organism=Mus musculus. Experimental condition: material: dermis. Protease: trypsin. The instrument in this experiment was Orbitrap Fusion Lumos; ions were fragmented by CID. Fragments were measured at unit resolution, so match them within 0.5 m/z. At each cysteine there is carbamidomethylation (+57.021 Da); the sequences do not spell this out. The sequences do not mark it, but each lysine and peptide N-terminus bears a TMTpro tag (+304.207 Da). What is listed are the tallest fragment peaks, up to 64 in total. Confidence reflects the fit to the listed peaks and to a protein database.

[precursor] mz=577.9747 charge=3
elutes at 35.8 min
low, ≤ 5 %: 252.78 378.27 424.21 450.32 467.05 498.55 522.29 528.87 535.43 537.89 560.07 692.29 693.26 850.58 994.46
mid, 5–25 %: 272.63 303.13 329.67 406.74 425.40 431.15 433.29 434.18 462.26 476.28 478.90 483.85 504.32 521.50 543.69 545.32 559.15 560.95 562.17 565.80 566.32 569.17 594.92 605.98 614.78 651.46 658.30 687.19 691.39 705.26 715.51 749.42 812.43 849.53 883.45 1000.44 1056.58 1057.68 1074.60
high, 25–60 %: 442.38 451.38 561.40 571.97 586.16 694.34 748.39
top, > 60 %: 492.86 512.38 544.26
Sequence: GAAGPPGATGFP[+15.9949]GAAGR - 90%
Molecular formula: C69[13C]7H119N21[15N]2O23 | Precursor mass error: -0.1 ppm | Intensity explained: 78% | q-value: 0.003 | Taxon: Mus musculus | Observed mass: 1730.902 Da
Ion assignments: 544.26 is y6 | 512.38 is b10-H2O²⁺ | 492.86 is b9²⁺ | 571.97 is precursor-H2O³⁺ | 442.38 is b8²⁺ | 561.40 is b4 | 748.39 is y8 | 586.16 is y13²⁺ or b11-H2O²⁺ | 691.39 is y7 | 406.74 is b7²⁺ | 594.92 is b11²⁺ | 849.53 is y9 | 545.32 is y6 13C | 329.67 is b5²⁺ | 521.50 is b10²⁺ | 504.32 is b3 | 1056.58 is y12-H2O | 483.85 is b9-H2O²⁺ | 749.42 is y8 13C | 433.29 is b2 | 272.63 is y6²⁺ | 1057.68 is y12-H2O 13C | 476.28 is a3 | 425.40 is y9²⁺ | 614.78 is y14²⁺ | 1074.60 is y12 | 651.46 is b12²⁺ | 883.45 is b8 | 303.13 is y3 | 812.43 is b7 | 715.51 is b14²⁺ | 692.29 is y7 13C | 537.89 is y12²⁺ | 850.58 is y9 13C